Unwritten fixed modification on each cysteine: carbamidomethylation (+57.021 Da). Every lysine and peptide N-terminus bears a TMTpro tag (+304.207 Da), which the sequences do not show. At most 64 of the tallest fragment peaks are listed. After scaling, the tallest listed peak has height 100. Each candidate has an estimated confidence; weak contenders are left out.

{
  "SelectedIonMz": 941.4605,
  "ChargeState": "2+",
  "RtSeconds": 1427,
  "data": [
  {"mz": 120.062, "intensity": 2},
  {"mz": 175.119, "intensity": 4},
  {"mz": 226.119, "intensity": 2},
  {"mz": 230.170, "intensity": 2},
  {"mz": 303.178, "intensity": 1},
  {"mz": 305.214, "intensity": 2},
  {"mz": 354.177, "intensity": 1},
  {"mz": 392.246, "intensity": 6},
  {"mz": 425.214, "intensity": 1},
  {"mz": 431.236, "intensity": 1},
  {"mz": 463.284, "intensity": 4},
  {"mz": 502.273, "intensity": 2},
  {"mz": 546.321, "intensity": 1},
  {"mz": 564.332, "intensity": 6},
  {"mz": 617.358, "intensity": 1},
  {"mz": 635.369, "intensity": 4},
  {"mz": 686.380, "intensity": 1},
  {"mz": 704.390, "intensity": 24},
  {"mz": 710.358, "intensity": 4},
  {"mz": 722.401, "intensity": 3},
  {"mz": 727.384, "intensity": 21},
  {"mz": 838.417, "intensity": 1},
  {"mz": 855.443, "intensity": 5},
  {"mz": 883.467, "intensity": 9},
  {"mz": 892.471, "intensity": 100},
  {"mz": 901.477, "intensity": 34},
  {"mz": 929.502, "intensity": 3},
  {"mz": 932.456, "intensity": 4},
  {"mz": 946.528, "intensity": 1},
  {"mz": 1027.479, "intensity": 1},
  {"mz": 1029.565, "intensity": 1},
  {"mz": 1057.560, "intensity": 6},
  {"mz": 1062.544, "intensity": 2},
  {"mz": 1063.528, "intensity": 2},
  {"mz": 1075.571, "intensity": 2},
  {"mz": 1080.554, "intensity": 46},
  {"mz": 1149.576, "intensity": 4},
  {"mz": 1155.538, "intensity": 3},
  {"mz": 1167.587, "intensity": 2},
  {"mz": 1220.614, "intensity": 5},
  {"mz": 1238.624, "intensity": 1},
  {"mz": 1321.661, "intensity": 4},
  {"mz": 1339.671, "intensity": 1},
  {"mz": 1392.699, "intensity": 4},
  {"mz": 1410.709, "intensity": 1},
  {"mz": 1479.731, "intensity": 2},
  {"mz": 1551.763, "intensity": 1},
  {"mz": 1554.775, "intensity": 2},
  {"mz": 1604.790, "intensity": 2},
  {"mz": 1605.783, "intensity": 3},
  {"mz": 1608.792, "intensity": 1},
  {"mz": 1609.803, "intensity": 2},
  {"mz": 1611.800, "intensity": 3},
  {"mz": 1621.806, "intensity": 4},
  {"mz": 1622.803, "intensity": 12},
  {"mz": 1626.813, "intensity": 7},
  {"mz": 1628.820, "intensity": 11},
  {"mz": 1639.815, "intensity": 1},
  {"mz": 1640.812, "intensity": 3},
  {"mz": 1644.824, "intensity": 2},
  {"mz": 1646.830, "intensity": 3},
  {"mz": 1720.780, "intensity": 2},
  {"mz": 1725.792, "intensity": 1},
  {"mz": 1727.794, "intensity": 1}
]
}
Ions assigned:
175.119	y1
303.178	y2
431.236	y3
502.273	y4
727.384	y6
855.443	y7
1080.554	y9
392.246	b1
463.284	b2
564.332	b3
635.369	b4
1027.479	b7
1155.538	b8
710.358	y6-NH3
838.417	y7-NH3
1063.528	y9-NH3
1149.576	y10-H3PO4
1220.614	y11-H3PO4
1321.661	y12-H3PO4
1392.699	y13-H3PO4
546.321	b3-H2O
617.358	b4-H2O
704.390	b5-H3PO4
929.502	b7-H3PO4
1057.560	b8-H3PO4
892.471	precursor-H3PO4^2
932.456	precursor-H2O^2
226.119	PQ internal
354.177	PQQ internal
425.214	QPQA internal
305.214	whole tag
Assignment: SATAS[+79.9663]PQQPQAQQR
Certainty: 0.99
Modifications: phosphorylation on S5 | Monoisotopic mass: 1880.9066 Da | Mass error: -0.1 ppm | Cleavages seen: 11 of 13 | Precursor neutral mass: 1880.906 Da | Stretches of unproven order: P6-Q7, P9-Q10

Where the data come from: The material is from Homo sapiens. Experimental condition: run type: fraction series; extract: Fe-NTA phosphopeptide enrichment; fraction: 9. Digestion protease: trypsin. Fragment spectra were generated by HCD and measured on Orbitrap Ascend.